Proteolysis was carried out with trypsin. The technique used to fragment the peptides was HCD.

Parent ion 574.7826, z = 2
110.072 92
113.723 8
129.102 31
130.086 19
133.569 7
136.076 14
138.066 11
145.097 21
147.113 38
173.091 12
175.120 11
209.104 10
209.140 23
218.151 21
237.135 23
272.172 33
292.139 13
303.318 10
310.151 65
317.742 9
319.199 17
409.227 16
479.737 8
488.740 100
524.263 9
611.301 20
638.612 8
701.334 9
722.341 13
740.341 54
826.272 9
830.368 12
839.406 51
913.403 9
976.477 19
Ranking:
* TAHVEYETAK (0.99)
Formula: C50H77N13O18
Monoisotopic mass: 1147.5510 Da
Error: -0.3 ppm
Matched intensity: 87%
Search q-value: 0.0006
Neutral mass: 1147.551 Da
Residues the ladder does not order: none
What each peak is:
488.740: y8++
110.072: imm(H)
310.151: b3
740.341: y6
839.406: y7
147.113: y1
129.102: y1-H2O
209.140: int(HV-CO)
237.135: int(HV)
145.097: a2
218.151: y2
611.301: y5
976.477: y8
130.086: y1-NH3
319.199: y3
409.227: b4
136.076: imm(Y)
292.139: b3-H2O
722.341: y6-H2O
173.091: b2
830.368: b7
209.104: int(AH)
913.403: b8-H2O
701.334: b6
524.263: y9++
479.737: y8-H2O++